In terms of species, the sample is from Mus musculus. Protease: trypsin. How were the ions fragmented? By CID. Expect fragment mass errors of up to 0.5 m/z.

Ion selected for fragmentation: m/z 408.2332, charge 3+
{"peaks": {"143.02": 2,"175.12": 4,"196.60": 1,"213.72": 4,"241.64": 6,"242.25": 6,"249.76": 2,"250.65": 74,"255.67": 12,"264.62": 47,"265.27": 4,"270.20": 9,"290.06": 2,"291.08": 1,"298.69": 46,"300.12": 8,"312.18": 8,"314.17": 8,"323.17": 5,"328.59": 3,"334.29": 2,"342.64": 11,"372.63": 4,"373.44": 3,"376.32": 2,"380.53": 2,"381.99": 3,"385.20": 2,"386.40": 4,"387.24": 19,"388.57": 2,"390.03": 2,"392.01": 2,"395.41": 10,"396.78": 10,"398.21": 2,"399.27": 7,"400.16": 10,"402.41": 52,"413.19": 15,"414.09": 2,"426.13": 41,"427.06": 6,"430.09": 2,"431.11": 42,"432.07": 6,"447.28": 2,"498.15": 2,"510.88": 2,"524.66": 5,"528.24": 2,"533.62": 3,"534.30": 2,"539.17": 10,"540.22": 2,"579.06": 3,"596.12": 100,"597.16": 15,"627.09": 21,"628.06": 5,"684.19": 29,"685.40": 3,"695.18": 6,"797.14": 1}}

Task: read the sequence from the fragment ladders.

Precursor neutral mass is 1221.678 Da (m/z 408.2332, charge state 3+).

y ions in order from the C-terminus, measured from water plus a proton (19.018):
y1 175.12: +156.10 = R
y2 312.18: +137.06 = H
y3 426.13: +113.95 = N
y4 539.17: +113.04 = L/I
y5 596.12: +56.95 = G
y6 695.18: +99.06 = V
Between the last y ion and the whole peptide (MH+): 527.51 = a stretch that the mass alone does not identify

From the N-terminus, the b series, with one proton (1.007) as its origin:
b2 431.11: +430.10 = a gap that could be N + S, after taking off the terminal +229.16
b4 627.09: +195.98 = a gap that could be P + V
b5 684.19: +57.10 = G

Given the precursor mass, the b ion at 431.11 and the y ion at 695.18 break bonds that are 97.40 apart: P

What the steps support is (430.10 Da)PVGLNHR; they leave the rest open. Leu and Ile weigh the same, so both are written L.

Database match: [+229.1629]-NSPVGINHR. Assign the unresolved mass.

Gap 430.10 -> [+229.1629]-NS (430.238)
Calculated mass 1221.678 Da; observed 1221.678 Da.

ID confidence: 99%
Ions assigned:
| m/z | ion |
|---|---|
| 175.12 | y1 |
| 264.62 | b3 2+ or y7 3+ |
| 270.20 | y4 2+ |
| 298.69 | y5 2+ |
| 312.18 | y2 |
| 314.17 | b4 2+ |
| 342.64 | b5 2+ |
| 396.78 | y7 2+ |
| 399.27 | b6 2+ |
| 402.41 | precursor-H2O 3+ |
| 413.19 | b2-H2O |
| 426.13 | y3 |
| 427.06 | y3 isotope |
| 431.11 | b2 |
| 432.07 | b2 isotope |
| 524.66 | b8 2+ |
| 539.17 | y4 |
| 540.22 | y4 isotope |
| 596.12 | y5 |
| 597.16 | y5 isotope |
| 627.09 | b4 |
| 628.06 | b4 isotope |
| 684.19 | b5 |
| 695.18 | y6 |